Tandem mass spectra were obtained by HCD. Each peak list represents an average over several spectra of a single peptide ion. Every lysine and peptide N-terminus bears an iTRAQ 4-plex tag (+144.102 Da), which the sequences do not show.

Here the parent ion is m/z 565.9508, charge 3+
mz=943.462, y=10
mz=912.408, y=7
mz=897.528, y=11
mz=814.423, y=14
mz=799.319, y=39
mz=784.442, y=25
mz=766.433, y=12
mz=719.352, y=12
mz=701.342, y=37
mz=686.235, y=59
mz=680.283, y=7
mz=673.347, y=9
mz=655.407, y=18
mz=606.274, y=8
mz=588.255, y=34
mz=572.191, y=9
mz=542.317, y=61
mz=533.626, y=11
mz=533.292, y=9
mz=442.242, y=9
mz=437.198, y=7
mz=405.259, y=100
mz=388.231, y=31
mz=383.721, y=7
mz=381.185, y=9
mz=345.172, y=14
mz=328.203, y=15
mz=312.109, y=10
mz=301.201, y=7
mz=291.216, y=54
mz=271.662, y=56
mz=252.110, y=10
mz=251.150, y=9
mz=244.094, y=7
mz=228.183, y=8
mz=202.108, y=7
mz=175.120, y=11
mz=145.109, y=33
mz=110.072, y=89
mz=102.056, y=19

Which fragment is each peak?
291.216: y1 | 405.259: y2 | 542.317: y3 | 271.662: y3++ | 655.407: y4 | 328.203: y4++ | 784.442: y5 | 897.528: y6 | 312.109: b1 | 572.191: b3 | 686.235: b4 | 799.319: b5 | 912.408: b6 | 388.231: y2-NH3 | 766.433: y5-H2O | 383.721: y5-H2O++ | 345.172: b2-H3PO4 | 588.255: b4-H3PO4 | 701.342: b5-H3PO4 | 814.423: b6-H3PO4 | 943.462: b7-H3PO4 | 533.292: prec-H3PO4+++ | 244.094: int(EN) | 251.150: int(LH) | 252.110: int(HN) | 102.056: imm E | 110.072: imm H | 145.109: intact tag | 533.626: prec-H3PO4+++ M+1

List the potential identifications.
S[Phospho]MENLIELHNK, 0.99